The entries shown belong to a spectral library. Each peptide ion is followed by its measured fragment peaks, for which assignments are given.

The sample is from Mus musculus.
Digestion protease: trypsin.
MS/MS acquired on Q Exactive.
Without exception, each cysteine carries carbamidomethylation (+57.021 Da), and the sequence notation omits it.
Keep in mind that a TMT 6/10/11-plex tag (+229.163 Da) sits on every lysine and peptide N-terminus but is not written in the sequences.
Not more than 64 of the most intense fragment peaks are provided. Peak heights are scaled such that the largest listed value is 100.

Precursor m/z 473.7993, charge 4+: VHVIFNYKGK
102.0553 2
110.0717 18 H immonium
120.0811 18 F immonium
136.0759 3 Y immonium
175.1195 3
175.1567 2
185.1652 4
219.6552 14
230.1703 37 intact tag
233.1662 3
233.6525 19 b2²⁺
262.1187 2 internal FN
269.1895 4
283.1867 17 b3²⁺
301.2439 9 a1
325.7312 8
329.2388 25 b1
339.7293 6 b4²⁺
360.2435 3
367.2715 3
376.2762 15 y1
386.2618 3
395.7814 13 y3²⁺
414.7901 2
433.2976 18 y2
438.3026 7 a2
465.2981 4
466.2980 100 b2
470.2861 2 b6²⁺
471.3317 9
476.8107 2
477.3127 20 y4²⁺
482.3054 2
505.3164 3
510.6626 2
525.8237 4 y5-NH3²⁺
529.8520 2
533.8336 4
534.3345 43 y5²⁺
537.3700 6 a3
539.8174 4
539.8643 4
551.6226 3
551.8752 9
552.1244 12
565.3663 41 b3
572.8516 2
578.3994 3
599.3540 7 y6-NH3²⁺
607.3680 8
607.8688 81 y6²⁺
613.3519 7
634.3602 2
637.3739 3
655.8986 2 y7-NH3²⁺
664.4106 21 y7²⁺
678.4518 6 b4
705.3966 3
782.4386 2 internal FNYK
796.4907 2
910.5369 3
1056.5974 2
1057.6080 9
1171.6837 3
Match confidence: 99%